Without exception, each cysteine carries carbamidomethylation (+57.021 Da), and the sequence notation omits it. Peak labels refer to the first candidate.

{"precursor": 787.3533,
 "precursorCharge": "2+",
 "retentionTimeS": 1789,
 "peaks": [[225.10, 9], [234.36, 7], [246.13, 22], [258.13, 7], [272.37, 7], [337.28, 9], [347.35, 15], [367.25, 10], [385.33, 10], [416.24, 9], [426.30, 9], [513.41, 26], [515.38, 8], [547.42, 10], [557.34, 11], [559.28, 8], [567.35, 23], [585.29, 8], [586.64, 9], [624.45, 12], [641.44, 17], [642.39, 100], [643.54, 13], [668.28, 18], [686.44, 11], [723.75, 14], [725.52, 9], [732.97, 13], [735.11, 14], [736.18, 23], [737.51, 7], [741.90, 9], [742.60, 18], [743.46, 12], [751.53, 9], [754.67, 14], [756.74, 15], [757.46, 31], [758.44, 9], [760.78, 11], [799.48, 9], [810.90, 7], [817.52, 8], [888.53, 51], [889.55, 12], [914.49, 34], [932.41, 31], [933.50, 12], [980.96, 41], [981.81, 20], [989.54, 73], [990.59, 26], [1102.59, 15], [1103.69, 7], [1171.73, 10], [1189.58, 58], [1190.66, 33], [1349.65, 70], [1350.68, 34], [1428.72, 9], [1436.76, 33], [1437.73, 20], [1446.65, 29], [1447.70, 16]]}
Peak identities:
272.37 → y2
385.33 → y3
513.41 → y4
642.39 → y5
757.46 → y6
888.53 → y7
989.54 → y8
1102.59 → y9
1349.65 → y11
1436.76 → y12
225.10 → b2
585.29 → b5
686.44 → b6
817.52 → b7
932.41 → b8
624.45 → y5-H2O
567.35 → b5-H2O
668.28 → b6-H2O
799.48 → b7-H2O
914.49 → b8-H2O
557.34 → a5
367.25 → b3-H2O or y3-H2O
1189.58 → y10 or b10
643.54 → y5 isotope
758.44 → y6 isotope
889.55 → y7 isotope
933.50 → b8 isotope
990.59 → y8 isotope
1103.69 → y9 isotope
1350.68 → y11 isotope
1437.73 → y12 isotope
Proposed sequence: HSCSLTMDEQLSR(+10.01) (confident, 99%)
PTMs: a heavy SILAC label on R13 | Formula: C55[13C]6H102N16[15N]4O24S2 | Calculated monoisotopic mass: 1572.6900 Da | Share of listed intensity explained: 63% | Backbone bonds with an ion: 10 of 12 | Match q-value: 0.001 | Taxon: Saccharomyces cerevisiae | Neutral mass: 1572.692 Da

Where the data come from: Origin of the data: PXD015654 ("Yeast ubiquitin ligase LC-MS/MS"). Sampled organism(s): Saccharomyces cerevisiae. Experimental condition: material: cells; medium: synthetic complete medium (SILAC light/heavy); time: early logarithmic phase. Proteins were proteolysed with trypsin. MS2 spectra: CID, acquired on LTQ Orbitrap Velos. Low-resolution MS/MS; allow 0.5 m/z on fragment masses.